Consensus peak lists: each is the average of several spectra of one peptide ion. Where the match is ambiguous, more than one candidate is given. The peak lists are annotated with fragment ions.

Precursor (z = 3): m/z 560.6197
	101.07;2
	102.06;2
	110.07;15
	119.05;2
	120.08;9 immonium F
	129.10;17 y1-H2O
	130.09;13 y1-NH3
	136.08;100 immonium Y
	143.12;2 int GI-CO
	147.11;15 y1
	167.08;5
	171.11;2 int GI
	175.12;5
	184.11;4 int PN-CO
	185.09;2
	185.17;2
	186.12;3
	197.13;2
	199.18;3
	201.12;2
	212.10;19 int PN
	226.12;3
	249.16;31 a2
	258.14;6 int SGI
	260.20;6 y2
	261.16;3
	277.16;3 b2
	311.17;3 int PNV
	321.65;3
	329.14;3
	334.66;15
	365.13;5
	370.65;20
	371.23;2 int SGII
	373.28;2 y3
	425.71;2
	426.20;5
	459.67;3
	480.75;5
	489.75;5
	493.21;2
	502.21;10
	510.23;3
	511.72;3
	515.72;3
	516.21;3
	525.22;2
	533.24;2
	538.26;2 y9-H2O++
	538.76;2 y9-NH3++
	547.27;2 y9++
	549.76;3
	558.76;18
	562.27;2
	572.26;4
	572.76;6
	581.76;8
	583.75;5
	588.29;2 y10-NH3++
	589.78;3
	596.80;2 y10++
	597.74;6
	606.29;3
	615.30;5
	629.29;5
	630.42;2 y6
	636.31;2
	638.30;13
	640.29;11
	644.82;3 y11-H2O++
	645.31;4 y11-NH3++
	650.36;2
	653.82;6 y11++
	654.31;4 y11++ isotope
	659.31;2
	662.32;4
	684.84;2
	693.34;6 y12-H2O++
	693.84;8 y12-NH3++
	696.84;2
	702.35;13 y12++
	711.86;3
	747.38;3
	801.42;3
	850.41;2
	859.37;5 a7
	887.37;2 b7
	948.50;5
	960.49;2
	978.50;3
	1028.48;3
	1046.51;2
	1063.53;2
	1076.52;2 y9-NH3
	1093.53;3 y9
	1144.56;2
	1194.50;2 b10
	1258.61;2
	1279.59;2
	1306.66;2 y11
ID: LYPNVDFYSGIILK, carrying a potassium ion in place of a proton (+37.956 Da) at an undetermined site
Assignment confidence: 0.99
From protein: Citrate synthase (gltA, P0ABH7); Position in protein: 358-371

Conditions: The biological source of the sample is Escherichia coli. Fragmentation technique: HCD.